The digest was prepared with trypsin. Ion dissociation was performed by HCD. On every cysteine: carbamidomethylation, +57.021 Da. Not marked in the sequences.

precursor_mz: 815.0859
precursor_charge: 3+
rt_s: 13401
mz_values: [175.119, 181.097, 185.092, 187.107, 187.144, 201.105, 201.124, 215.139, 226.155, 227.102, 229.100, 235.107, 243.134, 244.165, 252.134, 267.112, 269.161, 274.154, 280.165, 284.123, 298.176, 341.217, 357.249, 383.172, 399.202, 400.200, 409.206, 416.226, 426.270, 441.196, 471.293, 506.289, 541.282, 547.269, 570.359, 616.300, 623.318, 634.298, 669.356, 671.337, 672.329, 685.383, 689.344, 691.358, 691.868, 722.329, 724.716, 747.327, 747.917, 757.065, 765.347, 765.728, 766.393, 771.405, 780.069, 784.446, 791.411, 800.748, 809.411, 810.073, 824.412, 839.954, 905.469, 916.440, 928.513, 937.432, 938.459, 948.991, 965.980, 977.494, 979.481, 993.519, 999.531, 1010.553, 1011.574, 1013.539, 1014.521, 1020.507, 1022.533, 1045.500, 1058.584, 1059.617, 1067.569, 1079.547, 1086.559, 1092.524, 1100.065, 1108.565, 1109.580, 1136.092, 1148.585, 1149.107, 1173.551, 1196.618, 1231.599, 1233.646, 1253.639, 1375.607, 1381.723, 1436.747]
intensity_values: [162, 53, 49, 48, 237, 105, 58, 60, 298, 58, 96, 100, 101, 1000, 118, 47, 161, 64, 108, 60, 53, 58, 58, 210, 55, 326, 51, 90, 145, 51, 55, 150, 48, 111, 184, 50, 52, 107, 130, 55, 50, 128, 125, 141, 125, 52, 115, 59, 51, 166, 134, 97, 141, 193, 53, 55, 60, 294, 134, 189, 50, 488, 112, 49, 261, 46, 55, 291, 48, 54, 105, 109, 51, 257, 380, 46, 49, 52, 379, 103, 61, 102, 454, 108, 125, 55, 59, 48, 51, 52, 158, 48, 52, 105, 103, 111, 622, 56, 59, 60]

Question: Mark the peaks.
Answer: 244.165 = y2; 357.249 = y3; 471.293 = y4; 570.359 = y5; 685.383 = y6; 784.446 = y7; 1010.553 = y9; 1067.569 = y10; 1196.618 = y11; 1253.639 = y12; 1381.723 = y13; 691.358 = y13(2+); 747.917 = y14(2+); 839.954 = y16(2+); 905.469 = y17(2+); 948.991 = y18(2+); 1022.533 = y19(2+); 1086.559 = y20(2+); 724.716 = y20(3+); 757.065 = y21(3+); 400.200 = b3; 547.269 = b4; 634.298 = b5; 765.347 = b6; 383.172 = b6(2+); 937.432 = b17(2+); 226.155 = y2-H2O; 993.519 = y9-NH3; 1013.539 = y19-H2O(2+); 616.300 = b5-H2O; 747.327 = b6-H2O; 1045.500 = b9-NH3; 809.411 = precursor-NH3(3+); 185.092 = internal PS; 201.105 = internal MP-CO; 201.124 = internal SL; 227.102 = internal PE; 229.100 = internal MP; 235.107 = internal FS; 280.165 = internal PSL-H2O; 284.123 = internal EGP; 298.176 = internal PSL; 426.270 = internal PSLK; 441.196 = internal PEVD

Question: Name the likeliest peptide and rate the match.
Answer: [+43.0058]-MPKFSMPSLKGEGPEVDVNLPK
Probability: 99%